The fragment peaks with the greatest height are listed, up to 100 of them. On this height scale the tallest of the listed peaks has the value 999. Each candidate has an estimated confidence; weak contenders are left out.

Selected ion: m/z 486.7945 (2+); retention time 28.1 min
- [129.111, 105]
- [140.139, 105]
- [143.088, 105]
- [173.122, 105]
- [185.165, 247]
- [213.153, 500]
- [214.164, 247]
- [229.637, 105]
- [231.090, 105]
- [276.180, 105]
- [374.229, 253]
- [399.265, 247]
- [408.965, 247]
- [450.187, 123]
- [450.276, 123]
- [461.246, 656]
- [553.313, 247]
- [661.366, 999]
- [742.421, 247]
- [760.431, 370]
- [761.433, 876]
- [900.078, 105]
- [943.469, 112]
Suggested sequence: VLVSLSAAGR [near certain]
PTMs: none; Calculated monoisotopic mass: 971.5764 Da; Share of listed intensity explained: 57%; Bond coverage: 5 of 9; Protein: Annexin A4 (Anxa4, P97429); Protein positions: 151-160; Species: Mus musculus; Precursor neutral mass: 971.574 Da; Order taken from the database: V1-L2, A7-R10
Annotation: 129.111 (imm(R)), 185.165 (a2), 213.153 (b2), 374.229 (y4), 399.265 (b4), 461.246 (y5), 661.366 (y7), 742.421 (y8-H2O), 760.431 (y8)

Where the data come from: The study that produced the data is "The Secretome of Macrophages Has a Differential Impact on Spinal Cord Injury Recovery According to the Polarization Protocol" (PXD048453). The sample comes from Mus musculus. The sample: strain: C57BL/6; material: secretome (conditioned medium) of spleen-derived macrophages; medium: RPMI with 1% penicillin-streptomycin (serum-free, 12 h conditioning). Proteins were subjected to digestion with trypsin. Data were collected on TripleTOF 6600.